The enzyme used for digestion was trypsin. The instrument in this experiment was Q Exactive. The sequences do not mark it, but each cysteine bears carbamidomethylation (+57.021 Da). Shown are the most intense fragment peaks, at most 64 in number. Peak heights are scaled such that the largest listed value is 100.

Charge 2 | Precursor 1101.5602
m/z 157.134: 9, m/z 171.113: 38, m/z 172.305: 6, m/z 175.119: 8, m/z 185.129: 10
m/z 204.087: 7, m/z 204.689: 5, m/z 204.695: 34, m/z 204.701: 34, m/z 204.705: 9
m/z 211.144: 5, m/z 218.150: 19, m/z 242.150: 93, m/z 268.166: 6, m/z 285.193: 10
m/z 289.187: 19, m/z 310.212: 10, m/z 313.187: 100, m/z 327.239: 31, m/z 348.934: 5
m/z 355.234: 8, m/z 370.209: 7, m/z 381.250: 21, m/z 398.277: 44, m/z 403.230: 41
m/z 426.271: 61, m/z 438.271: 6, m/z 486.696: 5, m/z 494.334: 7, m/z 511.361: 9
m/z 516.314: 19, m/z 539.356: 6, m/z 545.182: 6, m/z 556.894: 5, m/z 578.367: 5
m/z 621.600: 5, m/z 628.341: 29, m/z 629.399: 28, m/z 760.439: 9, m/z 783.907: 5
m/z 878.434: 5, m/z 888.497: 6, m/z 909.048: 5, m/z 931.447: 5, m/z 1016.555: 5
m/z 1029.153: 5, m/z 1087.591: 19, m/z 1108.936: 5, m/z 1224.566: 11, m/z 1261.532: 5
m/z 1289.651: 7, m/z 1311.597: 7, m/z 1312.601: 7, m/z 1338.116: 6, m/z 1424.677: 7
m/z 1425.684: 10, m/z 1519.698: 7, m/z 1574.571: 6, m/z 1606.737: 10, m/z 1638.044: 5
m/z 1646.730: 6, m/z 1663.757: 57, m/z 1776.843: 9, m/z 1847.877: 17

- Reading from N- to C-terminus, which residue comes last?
  K, lysine.

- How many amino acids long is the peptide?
  22 residues.

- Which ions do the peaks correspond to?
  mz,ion
218.15,y2
289.19,y3
403.23,y4
516.31,y5
629.40,y6
760.44,y7
888.50,y8
1016.56,y9
1087.59,y10
1289.65,y12
1519.70,y14
1606.74,y15
1663.76,y16
1776.84,y17
1847.88,y18
171.11,b2
242.15,b3
355.23,b4
426.27,b5
539.36,b6
1646.73,y16-NH3
578.37,b7-H2O
1424.68,b15-H2O
327.24,a4
398.28,a5
511.36,a6
157.13,internal-AI-CO
185.13,internal-AI
313.19,internal-GAIA
370.21,internal-LNAA
1425.68,b15-H2O 13C

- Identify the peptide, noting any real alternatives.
  LGAIALGSDDSDAQQMLLNAAK (very strong)

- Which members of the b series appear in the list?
  b2, b3, b4, b5 and b6.